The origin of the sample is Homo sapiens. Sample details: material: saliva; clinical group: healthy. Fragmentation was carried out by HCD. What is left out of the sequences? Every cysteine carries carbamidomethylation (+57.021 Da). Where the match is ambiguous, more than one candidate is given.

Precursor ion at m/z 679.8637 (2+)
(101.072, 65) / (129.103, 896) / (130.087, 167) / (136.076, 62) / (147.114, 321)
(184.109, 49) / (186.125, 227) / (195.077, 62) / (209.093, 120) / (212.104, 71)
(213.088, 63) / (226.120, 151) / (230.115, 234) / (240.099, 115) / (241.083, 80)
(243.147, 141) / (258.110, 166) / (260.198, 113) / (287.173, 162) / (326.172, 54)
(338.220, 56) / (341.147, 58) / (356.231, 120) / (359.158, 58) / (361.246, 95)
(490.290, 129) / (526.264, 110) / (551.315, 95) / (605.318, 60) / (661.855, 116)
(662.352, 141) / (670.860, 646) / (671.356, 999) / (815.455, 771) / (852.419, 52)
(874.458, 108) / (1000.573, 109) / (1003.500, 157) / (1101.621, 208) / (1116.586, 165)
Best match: QETGKPLDETLK 99%
Elemental formula: C58H99N15O22 | Precursor mass error: +2.9 ppm | Intensity explained: 79% | Backbone bonds with an ion: 8 of 11 | Protein's organism: Homo sapiens | Order not shown by the fragments: Q1-E2, G4-K5, P6-L7
Interpreted peaks: y1 +K 147.114, y2 +L 260.198, y3 +T 361.246, y4 +E 490.290, y5 +D 605.318, y7 +PL 815.455, y9 +GK 1000.573, y10 +T 1101.621, y10^2 551.315, b2 +QE 258.110, b3 +T 359.158, y1-H2O 129.103, y1-NH3 130.087, b2-H2O 240.099, b2-NH3 241.083, b3-H2O 341.147, b5-H2O 526.264, b8-NH3 852.419, a1 101.072, a2 230.115, p-H2O^2 670.860, p-NH3^2 671.356, internal GK 186.125, internal TGK 287.173, internal PLD 326.172